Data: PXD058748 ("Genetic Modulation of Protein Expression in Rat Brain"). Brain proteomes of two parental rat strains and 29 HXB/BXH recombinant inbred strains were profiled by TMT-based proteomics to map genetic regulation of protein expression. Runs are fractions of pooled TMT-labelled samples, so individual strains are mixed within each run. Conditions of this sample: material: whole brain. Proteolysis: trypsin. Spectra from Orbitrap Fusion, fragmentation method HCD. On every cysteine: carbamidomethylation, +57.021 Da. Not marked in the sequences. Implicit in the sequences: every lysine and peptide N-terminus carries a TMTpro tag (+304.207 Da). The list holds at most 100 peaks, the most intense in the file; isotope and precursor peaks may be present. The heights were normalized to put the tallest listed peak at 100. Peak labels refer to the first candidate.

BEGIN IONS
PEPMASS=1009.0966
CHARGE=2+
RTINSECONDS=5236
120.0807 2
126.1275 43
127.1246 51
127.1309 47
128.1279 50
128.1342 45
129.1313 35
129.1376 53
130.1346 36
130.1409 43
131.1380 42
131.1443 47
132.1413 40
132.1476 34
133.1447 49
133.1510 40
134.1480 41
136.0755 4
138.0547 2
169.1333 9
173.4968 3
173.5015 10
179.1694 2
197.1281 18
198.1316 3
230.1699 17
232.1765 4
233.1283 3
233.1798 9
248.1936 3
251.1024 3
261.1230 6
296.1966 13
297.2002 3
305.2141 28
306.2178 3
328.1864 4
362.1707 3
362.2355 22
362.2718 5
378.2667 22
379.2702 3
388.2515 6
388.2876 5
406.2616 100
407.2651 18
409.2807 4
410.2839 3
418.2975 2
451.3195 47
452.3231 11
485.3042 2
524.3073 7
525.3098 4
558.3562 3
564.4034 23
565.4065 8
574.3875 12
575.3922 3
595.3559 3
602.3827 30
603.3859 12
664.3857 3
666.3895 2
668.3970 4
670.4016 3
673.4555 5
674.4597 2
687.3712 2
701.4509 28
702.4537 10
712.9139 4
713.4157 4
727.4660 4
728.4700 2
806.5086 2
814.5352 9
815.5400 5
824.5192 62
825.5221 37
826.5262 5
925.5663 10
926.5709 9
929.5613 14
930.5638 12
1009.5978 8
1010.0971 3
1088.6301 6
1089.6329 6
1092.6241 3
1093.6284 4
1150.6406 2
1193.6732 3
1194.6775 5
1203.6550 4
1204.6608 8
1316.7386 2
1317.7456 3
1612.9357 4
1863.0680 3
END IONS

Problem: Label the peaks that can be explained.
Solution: 126.13 [reporter]; 127.12 [reporter]; 127.13 [reporter]; 128.13 [reporter]; 128.13 [reporter]; 129.13 [reporter]; 129.14 [reporter]; 130.13 [reporter]; 130.14 [reporter]; 131.14 [reporter]; 131.14 [reporter]; 132.14 [reporter]; 132.15 [reporter]; 133.14 [reporter]; 133.15 [reporter]; 134.15 [reporter]; 136.08 [immonium Y]; 169.13 [internal PV-CO]; 197.13 [internal PV]; 198.13 [internal PV iso1]; 233.13 [internal PY-CO]; 261.12 [internal PY]; 296.20 [internal PVV]; 297.20 [internal PVV iso1]; 305.21 [cleaved tag]; 306.22 [cleaved tag iso1]; 328.19 [internal VID]; 362.17 [internal YTP]; 378.27 [a1]; 379.27 [a1 iso1]; 406.26 [b1]; 407.27 [b1 iso1]; 409.28 [internal PVVI]; 451.32 [y1]; 452.32 [y1 iso1]; 485.30 [b2-H2O]; 524.31 [internal PVVID]; 525.31 [internal PVVID iso1]; 564.40 [y2]; 565.41 [y2 iso1]; 574.39 [a3]; 575.39 [a3 iso1]; 602.38 [b3]; 603.39 [b3 iso1]; 673.46 [a4]; 674.46 [a4 iso1]; 687.37 [internal PVVIDY]; 701.45 [b4]; 702.45 [b4 iso1]; 727.47 [y3]; 728.47 [y3 iso1]; 806.51 [y4-H2O]; 814.54 [b5]; 815.54 [b5 iso1]; 824.52 [y4]; 825.52 [y4 iso1]; 826.53 [y4 iso2]; 925.57 [y5]; 926.57 [y5 iso1]; 929.56 [b6]; 930.56 [b6 iso1]; 1088.63 [y6]; 1089.63 [y6 iso1]; 1092.62 [b7]; 1193.67 [b8]; 1203.66 [y7]; 1316.74 [y8]; 1317.75 [y8 iso1]

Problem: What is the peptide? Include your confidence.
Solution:
1. TPVVIDYTPYLK (confidence 0.99)

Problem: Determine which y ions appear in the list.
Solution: y1, y2, y3, y4, y5, y6, y7 and y8.

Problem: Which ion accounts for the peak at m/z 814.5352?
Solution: The ion b5 gives the peak at m/z 814.5352; it corresponds to the first 5 residues (TPVVI), charge 1+.